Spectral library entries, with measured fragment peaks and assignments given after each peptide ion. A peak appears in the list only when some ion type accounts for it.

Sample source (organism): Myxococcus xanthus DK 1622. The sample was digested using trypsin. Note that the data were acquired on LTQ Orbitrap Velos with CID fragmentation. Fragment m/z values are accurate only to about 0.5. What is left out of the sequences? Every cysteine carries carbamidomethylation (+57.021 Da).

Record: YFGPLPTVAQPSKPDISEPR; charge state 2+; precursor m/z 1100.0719
	1125.6 : 100% [y_10+]
	1126.6 : 58% [y_10+ 13C]
	813.5 : 51% [y_7+]
	1621.9 : 41% [y_15+]
	1324.7 : 36% [y_12+]
	945.4 : 33% [y_18++]
	1622.9 : 32% [y_15+ 13C]
	601.3 : 30% [y_5+]
	1325.7 : 27% [y_12+ 13C]
	1074.6 : 25% [b_10+]
	1598.9 : 24% [b_15+]
	814.5 : 22% [y_7+ 13C]
	811.4 : 21% [y_15++]
	1056.6 : 17% [b_10-H2O+]
	1929.0 : 16% [b_18+ 13C]
	1928.1 : 16% [b_18+]
	1253.6 : 16% [y_11+]
	1236.7 : 14% [y_11-NH3+]
	1075.6 : 14% [b_10+ 13C]
	946.5 : 14% [b_9+]
	1386.8 : 13% [b_13+]
	1423.9 : 11% [y_13+]
	1599.8 : 11% [b_15+ 13C]
	1424.7 : 10% [y_13+ 13C]
	1237.8 : 8% [y_11-NH3+ 13C]
	1387.8 : 8% [b_13+ 13C]
	602.4 : 7% [y_5+ 13C]
	941.7 : 6% [y_8+]
	578.4 : 6% [b_5+]
	758.5 : 6% [b_7-H2O+]
	857.6 : 5% [b_8-H2O+]
	928.6 : 5% [b_9-H2O+]
	550.5 : 5% [a_5+]
ID confidence: 99%

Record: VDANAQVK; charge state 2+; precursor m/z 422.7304
	630.4 : 100% [y_6+]
	414.0 : 59% [parent-H2O++]
	215.0 : 50% [b_2+]
	745.4 : 33% [y_7+]
	631.3 : 28% [y_6+ 13C]
	559.3 : 21% [y_5+]
	400.3 : 16% [b_4+]
	445.3 : 16% [y_4+]
	187.0 : 12% [a_2+]
	374.2 : 11% [y_3+]
	246.1 : 7% [y_2+]
	286.1 : 7% [b_3+]
	746.4 : 7% [y_7+ 13C]
	382.2 : 6% [b_4-H2O+]
	560.5 : 6% [y_5+ 13C]
	681.3 : 6% [b_7-NH3+]
	698.3 : 4% [b_7+]
	446.4 : 3% [y_4+ 13C]
	454.2 : 3% [b_5-NH3+]
	471.2 : 3% [b_5+]
	582.3 : 3% [b_6-NH3+]
	599.3 : 2% [b_6+]
ID confidence: 99%

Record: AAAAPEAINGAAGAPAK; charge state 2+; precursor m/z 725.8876
	584.0 : 100% [y_13++]
	1166.7 : 64% [y_13+]
	1167.7 : 53% [y_13+ 13C]
	1136.6 : 31% [b_14+]
	619.6 : 29% [y_14++]
	315.2 : 28% [y_3+]
	695.3 : 26% [b_8+]
	642.3 : 20% [y_8+]
	285.1 : 17% [b_4+]
	514.3 : 17% [y_6+]
	1137.6 : 17% [b_14+ 13C]
	717.1 : 16% [parent-H2O++]
	756.4 : 15% [y_9+]
	582.3 : 14% [b_7+]
	443.2 : 14% [y_5+]
	690.4 : 13% [y_16++]
	696.3 : 13% [b_8+ 13C]
	869.5 : 12% [y_10+]
	386.2 : 8% [y_4+]
	257.1 : 8% [a_4+]
	1119.6 : 7% [b_14-NH3+]
	511.3 : 6% [b_6+]
	624.3 : 6% [y_8-H2O+]
	940.5 : 6% [y_11+]
	567.3 : 5% [y_7-H2O+]
	809.4 : 5% [b_9+]
ID confidence: 99%

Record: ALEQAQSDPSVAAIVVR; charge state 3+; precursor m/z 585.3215
	557.3 : 100% [y_5+]
	628.4 : 81% [y_6+]
	554.8 : 67% [b_11-H2O++]
	486.3 : 59% [y_4+]
	641.3 : 57% [b_6+]
	456.3 : 32% [y_9++]
	634.8 : 31% [b_13++]
	740.9 : 29% [b_15++]
	513.3 : 28% [b_5+]
	563.9 : 25% [b_11++]
	691.4 : 24% [b_14++]
	599.3 : 22% [b_12++]
	843.4 : 21% [b_8+]
	629.5 : 13% [y_6+ 13C]
	727.6 : 12% [y_7+]
	442.2 : 11% [b_4+]
	274.3 : 10% [y_2+]
ID confidence: 99%